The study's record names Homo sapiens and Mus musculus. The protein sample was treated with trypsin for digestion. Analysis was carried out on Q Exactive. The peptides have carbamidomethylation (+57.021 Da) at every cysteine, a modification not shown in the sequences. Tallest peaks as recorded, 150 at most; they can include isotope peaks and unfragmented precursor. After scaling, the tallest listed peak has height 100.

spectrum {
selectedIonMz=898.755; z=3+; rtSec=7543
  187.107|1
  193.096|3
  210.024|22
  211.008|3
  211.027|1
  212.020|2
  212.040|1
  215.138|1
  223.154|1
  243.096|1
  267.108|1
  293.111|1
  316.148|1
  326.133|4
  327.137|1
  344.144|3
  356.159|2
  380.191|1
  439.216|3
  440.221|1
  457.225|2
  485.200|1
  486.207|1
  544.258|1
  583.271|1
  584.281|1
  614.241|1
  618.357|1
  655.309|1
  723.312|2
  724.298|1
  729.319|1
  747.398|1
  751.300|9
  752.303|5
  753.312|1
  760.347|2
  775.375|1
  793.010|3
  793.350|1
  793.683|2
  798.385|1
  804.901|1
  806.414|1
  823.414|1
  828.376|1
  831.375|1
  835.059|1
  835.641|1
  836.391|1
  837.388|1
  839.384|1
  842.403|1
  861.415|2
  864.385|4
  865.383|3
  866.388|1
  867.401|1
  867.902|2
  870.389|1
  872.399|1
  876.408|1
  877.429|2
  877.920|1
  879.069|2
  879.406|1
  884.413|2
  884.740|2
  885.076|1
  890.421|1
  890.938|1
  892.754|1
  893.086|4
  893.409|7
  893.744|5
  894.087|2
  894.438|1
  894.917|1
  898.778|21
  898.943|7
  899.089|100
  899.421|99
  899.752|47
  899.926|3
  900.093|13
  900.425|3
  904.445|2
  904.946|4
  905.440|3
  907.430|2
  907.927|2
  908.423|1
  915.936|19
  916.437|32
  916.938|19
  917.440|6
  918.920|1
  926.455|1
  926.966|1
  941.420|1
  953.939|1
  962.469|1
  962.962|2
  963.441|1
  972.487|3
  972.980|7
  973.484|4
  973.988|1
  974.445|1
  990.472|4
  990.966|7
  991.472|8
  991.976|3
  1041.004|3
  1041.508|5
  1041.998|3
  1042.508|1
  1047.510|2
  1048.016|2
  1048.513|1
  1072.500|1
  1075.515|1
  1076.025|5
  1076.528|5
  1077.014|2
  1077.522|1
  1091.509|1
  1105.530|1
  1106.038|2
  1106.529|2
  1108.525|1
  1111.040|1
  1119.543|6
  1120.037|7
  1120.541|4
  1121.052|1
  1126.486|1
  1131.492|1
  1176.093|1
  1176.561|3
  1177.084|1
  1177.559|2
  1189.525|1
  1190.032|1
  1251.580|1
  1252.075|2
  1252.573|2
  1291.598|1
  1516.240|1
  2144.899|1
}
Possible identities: unknown
Observed mass: 2693.243 Da